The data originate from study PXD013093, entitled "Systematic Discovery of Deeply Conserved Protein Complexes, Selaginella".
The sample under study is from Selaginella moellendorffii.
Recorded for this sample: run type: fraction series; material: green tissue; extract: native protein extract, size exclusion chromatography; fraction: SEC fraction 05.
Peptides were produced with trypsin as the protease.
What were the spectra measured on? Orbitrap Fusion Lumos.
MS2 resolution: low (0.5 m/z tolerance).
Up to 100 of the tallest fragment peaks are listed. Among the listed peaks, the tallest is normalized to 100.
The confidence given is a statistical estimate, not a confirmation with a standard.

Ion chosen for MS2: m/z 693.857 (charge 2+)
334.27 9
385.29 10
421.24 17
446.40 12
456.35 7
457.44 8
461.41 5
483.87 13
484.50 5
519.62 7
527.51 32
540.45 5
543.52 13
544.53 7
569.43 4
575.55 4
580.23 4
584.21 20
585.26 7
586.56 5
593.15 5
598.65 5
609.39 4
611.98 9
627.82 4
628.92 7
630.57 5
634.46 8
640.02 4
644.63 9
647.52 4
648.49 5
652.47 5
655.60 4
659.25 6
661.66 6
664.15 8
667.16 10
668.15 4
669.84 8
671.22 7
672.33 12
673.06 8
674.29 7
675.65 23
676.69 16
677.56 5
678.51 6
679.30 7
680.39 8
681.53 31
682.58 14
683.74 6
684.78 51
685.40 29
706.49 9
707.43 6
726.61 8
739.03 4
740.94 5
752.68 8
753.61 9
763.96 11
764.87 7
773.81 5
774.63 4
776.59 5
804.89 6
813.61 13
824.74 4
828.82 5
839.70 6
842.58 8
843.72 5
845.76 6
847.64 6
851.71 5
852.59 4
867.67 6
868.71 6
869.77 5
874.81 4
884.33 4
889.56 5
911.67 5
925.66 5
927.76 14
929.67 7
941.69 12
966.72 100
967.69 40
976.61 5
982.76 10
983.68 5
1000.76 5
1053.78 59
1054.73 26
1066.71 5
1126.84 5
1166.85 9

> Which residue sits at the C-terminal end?
Residue: lysine (K).

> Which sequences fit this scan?
GYISPYFINNAK (prob. 0.99)

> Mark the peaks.
966.72 (y8), 1053.78 (y9), 684.78 (p-18^2), 967.69 (y8+i), 527.51 (y9^2), 681.53 (b6), 1054.73 (y9+i), 584.21 (y10^2), 421.24 (b4), 682.58 (b6+i), 483.87 (y8^2), 941.69 (b8), 446.40 (y4), 706.49 (y6), 1166.85 (y10), 334.27 (b3)

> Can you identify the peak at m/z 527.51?
The peak at m/z 527.51 is assigned to y9^2, which represents the last 9 residues (SPYFINNAK), charge 2+.